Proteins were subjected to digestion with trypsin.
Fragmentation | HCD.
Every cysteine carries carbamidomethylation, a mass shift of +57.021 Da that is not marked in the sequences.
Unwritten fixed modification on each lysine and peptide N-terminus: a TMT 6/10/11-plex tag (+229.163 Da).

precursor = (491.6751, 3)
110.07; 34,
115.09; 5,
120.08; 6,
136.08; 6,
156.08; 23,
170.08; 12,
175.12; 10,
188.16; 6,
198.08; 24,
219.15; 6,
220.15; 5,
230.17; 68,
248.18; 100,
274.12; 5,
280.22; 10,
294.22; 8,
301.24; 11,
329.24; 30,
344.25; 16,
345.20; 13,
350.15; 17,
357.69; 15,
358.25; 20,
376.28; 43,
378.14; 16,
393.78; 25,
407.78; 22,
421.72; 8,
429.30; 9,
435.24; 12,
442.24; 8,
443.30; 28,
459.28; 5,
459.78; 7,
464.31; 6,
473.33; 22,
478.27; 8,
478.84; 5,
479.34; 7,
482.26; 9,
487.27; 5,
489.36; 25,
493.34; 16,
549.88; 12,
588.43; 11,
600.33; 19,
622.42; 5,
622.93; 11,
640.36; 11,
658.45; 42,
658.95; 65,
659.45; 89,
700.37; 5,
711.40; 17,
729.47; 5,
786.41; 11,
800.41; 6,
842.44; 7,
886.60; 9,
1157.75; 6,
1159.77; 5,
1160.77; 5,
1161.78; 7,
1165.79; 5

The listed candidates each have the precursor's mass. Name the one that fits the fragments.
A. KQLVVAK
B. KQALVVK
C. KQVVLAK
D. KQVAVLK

The answer is D. Matching b and y ions: 4 for A, 5 for B, 6 for C and 8 for D.

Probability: 0.95
Marked peaks:
230.17 → intact tag
294.22 → b1²⁺
358.25 → b2²⁺
376.28 → y1
407.78 → b3²⁺
443.30 → b4²⁺
489.36 → y2
588.43 → y3
886.60 → y6